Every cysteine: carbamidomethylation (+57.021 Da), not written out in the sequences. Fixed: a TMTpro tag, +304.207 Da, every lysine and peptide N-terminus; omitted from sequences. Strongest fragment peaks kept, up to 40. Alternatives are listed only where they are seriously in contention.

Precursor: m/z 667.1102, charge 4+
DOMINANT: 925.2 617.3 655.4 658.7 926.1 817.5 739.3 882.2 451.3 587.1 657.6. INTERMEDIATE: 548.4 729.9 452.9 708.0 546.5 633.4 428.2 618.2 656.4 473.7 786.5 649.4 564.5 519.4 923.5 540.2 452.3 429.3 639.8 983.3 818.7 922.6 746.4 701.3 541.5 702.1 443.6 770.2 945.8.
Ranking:
1. VDINAPDVEVHGPDW[Oxidation]HLK 85%
Modifications: oxidation on W15
Calculated mass: 2664.4157 Da
Bond coverage: 8 of 17
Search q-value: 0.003
Protein match: Neuroblast differentiation-associated protein AHNAK (AHNAK, Q09666)
Protein positions: 1492-1509
Organism: Homo sapiens
Order not shown by the fragments: V1-D2, I3-N4, P6-H11, G12-D14
Peak annotations: 451.3 (y1); 519.4 (b2); 546.5 (y2-H2O or y11 3+); 564.5 (y2); 587.1 (y7 2+); 617.3 (y13 3+); 701.3 (y3); 739.3 (b17 3+); 746.4 (b4); 817.5 (b5); 818.7 (b5 iso1); 882.2 (b14 2+); 925.2 (y13 2+); 983.3 (b15 2+)

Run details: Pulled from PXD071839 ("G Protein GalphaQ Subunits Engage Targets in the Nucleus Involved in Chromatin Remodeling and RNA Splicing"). The sample originates from Homo sapiens. Experimental condition: strain: HEK293A; material: cells; extract: streptavidin pulldown of biotinylated proteins; multiplexed conditions: Galphaq(Q209L)-TurboID, Galphaq(wild type)-TurboID, TurboID-CaaX control. Enzyme used for proteolysis: trypsin. Mass spectrometer Orbitrap Fusion, fragmentation CID. Fragment m/z values are accurate only to about 0.5.